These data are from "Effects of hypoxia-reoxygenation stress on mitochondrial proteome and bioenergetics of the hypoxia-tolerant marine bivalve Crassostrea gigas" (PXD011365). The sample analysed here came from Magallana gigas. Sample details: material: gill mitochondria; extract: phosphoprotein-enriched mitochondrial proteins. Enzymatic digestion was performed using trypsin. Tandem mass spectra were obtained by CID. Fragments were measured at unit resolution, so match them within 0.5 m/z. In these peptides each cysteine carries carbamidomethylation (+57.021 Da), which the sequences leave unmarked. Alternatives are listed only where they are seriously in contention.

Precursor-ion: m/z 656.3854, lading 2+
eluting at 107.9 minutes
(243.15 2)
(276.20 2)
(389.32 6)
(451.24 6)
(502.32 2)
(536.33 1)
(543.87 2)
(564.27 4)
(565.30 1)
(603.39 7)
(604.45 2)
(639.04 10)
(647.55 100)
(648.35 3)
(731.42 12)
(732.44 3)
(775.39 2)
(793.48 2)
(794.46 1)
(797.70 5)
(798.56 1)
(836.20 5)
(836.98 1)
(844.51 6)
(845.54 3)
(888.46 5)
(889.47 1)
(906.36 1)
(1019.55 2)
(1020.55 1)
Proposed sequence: QPLEIQTLLTR (0.99)
Monoisotopic mass: 1310.7558 Da
Matched intensity: 80%
Order taken from the database: Q1-P2, L3-E4, T10-R11
Assignments:
(243.15 2) ?
(276.20 2) y2
(389.32 6) y3
(451.24 6) b4-NH3
(502.32 2) y4
(536.33 1) ?
(543.87 2) y9 2+
(564.27 4) b5-NH3
(565.30 1) b5-NH3 13C
(603.39 7) y5
(604.45 2) y5 13C
(639.04 10) ?
(647.55 100) prec-H2O 2+
(648.35 3) ?
(731.42 12) y6
(732.44 3) y6 13C
(775.39 2) ?
(793.48 2) ?
(794.46 1) ?
(797.70 5) ?
(798.56 1) ?
(836.20 5) ?
(836.98 1) ?
(844.51 6) y7
(845.54 3) y7 13C
(888.46 5) ?
(889.47 1) ?
(906.36 1) ?
(1019.55 2) b9-NH3
(1020.55 1) b9-NH3 13C